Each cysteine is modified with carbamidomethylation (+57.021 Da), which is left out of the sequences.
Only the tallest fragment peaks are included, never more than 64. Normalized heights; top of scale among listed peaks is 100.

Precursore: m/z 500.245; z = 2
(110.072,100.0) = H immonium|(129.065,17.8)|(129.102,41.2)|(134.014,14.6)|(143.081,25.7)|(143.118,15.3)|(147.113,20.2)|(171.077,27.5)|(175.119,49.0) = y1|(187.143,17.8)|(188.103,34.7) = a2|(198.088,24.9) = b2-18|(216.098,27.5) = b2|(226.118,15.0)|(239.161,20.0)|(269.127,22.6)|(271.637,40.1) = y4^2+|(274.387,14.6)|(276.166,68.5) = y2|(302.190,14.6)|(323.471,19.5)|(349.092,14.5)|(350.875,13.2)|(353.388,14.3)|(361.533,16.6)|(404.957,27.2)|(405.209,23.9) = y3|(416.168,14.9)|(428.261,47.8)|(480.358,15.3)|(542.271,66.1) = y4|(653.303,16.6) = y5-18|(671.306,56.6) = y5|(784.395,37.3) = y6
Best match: NTIEHETR
Conf.: very strong, 99%
Mods: none; Chemical formula: C40H66N14O16; Calculated monoisotopic mass: 998.4781 Da; Explained intensity: 55%; Backbone bonds with an ion: 6 of 7; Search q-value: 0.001

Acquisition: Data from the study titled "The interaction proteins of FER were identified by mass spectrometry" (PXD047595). The sample analysed here came from Arabidopsis thaliana. Immunoprecipitation-mass spectrometry was used to identify proteins interacting with the receptor-like kinase FERONIA in Arabidopsis, using FER-GFP transgenic plants. A control pull-down was compared with FER-GFP pull-downs at 0 h and 6 h. Sample details: genotype: FER-GFP transgenic; treatment: FER-GFP pull-down. The sample was digested using trypsin. These are HCD spectra acquired on Q Exactive Plus.